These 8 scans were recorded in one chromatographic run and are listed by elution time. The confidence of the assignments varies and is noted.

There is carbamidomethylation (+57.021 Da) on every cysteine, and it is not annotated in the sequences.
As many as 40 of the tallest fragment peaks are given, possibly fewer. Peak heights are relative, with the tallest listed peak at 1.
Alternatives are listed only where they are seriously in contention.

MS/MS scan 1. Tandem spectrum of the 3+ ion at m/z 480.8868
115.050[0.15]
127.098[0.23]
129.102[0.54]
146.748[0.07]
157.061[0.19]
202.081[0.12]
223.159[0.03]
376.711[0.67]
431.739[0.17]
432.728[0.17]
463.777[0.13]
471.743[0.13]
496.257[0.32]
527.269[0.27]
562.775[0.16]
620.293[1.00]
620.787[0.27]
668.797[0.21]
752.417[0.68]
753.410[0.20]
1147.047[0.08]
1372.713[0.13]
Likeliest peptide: SNDDEQPKGSHAR 90%
PTMs: none
Molecular formula: C56H89N21O24
Bond coverage: 4 of 12
From protein: guanosine-3',5'-bis(diphosphate) 3'-diphosphatase (spoT, Q88C81)
Position in protein: 343-355
Neutral mass: 1439.639 Da
Fragment ions:
- 202.081: b2
- 376.711: y7^2+
- 431.739: y8-18^2+
- 496.257: y9-18^2+
- 527.269: y5
- 562.775: y10^2+
- 620.293: y11^2+
- 668.797: y12-17^2+
- 752.417: y7

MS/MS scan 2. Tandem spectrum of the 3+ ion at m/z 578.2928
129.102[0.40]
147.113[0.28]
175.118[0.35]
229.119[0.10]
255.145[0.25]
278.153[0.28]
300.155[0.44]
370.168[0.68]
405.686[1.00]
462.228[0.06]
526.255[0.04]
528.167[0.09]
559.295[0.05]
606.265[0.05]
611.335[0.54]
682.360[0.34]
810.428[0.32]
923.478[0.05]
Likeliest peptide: RMDHAQALQAPTTHR 90%
PTMs: none
Molecular formula: C71H117N27O22S
Bond coverage: 5 of 14
From protein: Phosphoglucomutase (pgm, Q88GY7)
Position in protein: 191-205
Neutral mass: 1731.857 Da
Fragment ions:
- 175.118: y1
- 300.155: int. PTT
- 370.168: b6^2+
- 405.686: b7^2+
- 462.228: b8^2+
- 526.255: b9^2+
- 682.360: y6
- 810.428: y7

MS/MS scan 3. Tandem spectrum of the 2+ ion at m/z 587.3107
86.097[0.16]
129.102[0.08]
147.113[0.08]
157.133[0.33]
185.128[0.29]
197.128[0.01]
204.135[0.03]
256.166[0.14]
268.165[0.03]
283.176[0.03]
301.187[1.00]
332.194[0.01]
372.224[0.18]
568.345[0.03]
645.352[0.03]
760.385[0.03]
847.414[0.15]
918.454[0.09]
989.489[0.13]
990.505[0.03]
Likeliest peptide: ALAASDAEINAK 50%; else ALAASDAELNAK 50%
Mass alone cannot separate the I and L versions.
Neutral mass: 1172.607 Da
Fragment ions for the leading candidate:
- 86.097: Imm-L/I
- 129.102: y1-18
- 147.113: y1
- 157.133: a2
- 185.128: b2
- 256.166: b3
- 332.194: y3
- 645.352: y6
- 760.385: y7
- 847.414: y8
- 918.454: y9
- 989.489: y10

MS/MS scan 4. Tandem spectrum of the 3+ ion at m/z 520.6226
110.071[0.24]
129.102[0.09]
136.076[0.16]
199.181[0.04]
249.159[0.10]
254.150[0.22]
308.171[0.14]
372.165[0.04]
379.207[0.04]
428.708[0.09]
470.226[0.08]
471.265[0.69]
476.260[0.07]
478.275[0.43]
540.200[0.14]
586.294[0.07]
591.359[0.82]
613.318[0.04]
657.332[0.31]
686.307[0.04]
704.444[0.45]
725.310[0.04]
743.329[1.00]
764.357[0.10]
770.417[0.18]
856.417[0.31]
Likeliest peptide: LGHAVILLGSEHEGK 99%
PTMs: none
Molecular formula: C69H114N20O21
Bond coverage: 7 of 14
From protein: Alanine--tRNA ligase (alaS, Q88EI8)
Position in protein: 796-810
Neutral mass: 1558.846 Da
Fragment ions:
- 110.071: Imm-H
- 129.102: y1-18
- 308.171: b3
- 372.165: y7^2+
- 379.207: b4
- 428.708: y8^2+
- 478.275: b5
- 591.359: b6
- 686.307: y6
- 704.444: b7
- 743.329: y7
- 856.417: y8
Further peaks fit a co-eluting peptide: ASILADPAGAR [z=2] - y5 471.265, y6 586.294, y7 657.332, y8 770.417

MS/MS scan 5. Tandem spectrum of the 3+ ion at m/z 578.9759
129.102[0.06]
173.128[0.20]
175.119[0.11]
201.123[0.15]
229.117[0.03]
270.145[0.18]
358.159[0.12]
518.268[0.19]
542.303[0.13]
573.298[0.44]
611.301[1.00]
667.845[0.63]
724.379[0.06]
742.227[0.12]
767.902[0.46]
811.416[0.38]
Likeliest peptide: LSSLLGEGAYVQRGER 90%
PTMs: none
Molecular formula: C74H123N23O25
Bond coverage: 7 of 15
From protein: DNA gyrase subunit B (gyrB, P13364)
Position in protein: 699-714
Neutral mass: 1733.906 Da
Fragment ions:
- 173.128: a2
- 175.119: y1
- 201.123: b2
- 270.145: b3-18
- 518.268: y9^2+
- 573.298: parent-17^3+
- 611.301: y11^2+
- 667.845: y12^2+
- 724.379: y13^2+
- 767.902: y14^2+
- 811.416: y15^2+

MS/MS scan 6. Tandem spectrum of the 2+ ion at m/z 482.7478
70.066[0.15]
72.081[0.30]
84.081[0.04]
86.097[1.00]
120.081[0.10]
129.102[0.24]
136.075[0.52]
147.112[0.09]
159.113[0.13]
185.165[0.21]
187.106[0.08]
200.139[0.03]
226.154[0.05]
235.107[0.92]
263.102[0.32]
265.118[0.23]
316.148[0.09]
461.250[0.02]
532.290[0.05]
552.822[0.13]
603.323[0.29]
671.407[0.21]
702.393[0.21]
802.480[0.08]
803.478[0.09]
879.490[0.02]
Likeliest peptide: DFVAAWQK 99%
PTMs: none
Molecular formula: C46H65N11O12
Bond coverage: 5 of 7
From protein: Catalase-peroxidase (katG, Q88GQ0)
Position in protein: 734-741
Neutral mass: 963.481 Da
Fragment ions:
- 72.081: Imm-V
- 84.081: Imm-K-17
- 120.081: Imm-F
- 129.102: y1-18
- 147.112: y1
- 235.107: a2
- 263.102: b2
- 461.250: y3
- 532.290: y4
- 603.323: y5
- 702.393: y6

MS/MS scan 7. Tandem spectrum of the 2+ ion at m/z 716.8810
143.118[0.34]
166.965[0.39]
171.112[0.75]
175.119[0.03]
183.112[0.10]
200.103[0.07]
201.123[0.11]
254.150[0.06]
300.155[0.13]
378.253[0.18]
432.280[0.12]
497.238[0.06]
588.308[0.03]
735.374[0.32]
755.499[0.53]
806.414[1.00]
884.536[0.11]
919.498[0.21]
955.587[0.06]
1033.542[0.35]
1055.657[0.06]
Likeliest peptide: LSAQNIAFNEVAR 99%
PTMs: none
Molecular formula: C62H101N19O20
Bond coverage: 7 of 12
From protein: Homoserine O-succinyltransferase (metXS, Q88CT3)
Position in protein: 186-198
Neutral mass: 1431.747 Da
Fragment ions:
- 143.118: int. VA-28
- 171.112: int. VA
- 175.119: y1
- 183.112: b2-18
- 200.103: int. AQ
- 201.123: b2
- 254.150: b3-18
- 300.155: int. EVA
- 497.238: b5-17
- 588.308: y5
- 735.374: y6
- 806.414: y7
- 919.498: y8
- 1033.542: y9

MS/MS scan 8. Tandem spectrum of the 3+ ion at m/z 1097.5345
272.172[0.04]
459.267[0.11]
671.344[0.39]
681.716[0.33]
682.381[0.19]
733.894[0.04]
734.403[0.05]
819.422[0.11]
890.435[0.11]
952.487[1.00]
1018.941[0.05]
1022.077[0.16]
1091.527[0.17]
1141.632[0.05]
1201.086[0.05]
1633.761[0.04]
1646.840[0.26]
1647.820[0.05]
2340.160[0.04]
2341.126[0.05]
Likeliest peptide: FDRDLKDSAVFDEDGNPDLTAGLKPDGIGGR 60%
Neutral mass: 3289.582 Da
Fragment ions:
- 459.267: y5
- 671.344: y7
- 733.894: y15^2+
- 819.422: y17^2+
- 890.435: b7
- 1018.941: b18^2+
- 1091.527: parent-18^3+
- 1141.632: y12
- 1201.086: y24^2+

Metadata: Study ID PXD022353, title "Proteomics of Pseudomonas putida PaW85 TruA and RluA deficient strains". Species sampled: Pseudomonas putida KT2440. Sample conditions: strain: PaW85 (KT2440 isogenic); material: whole cells; genotype: rluA deletion; medium: M9 glucose + casamino acids; time: mid-log phase. Proteins were proteolysed with trypsin. Measurements were performed with LTQ Orbitrap XL as the instrument.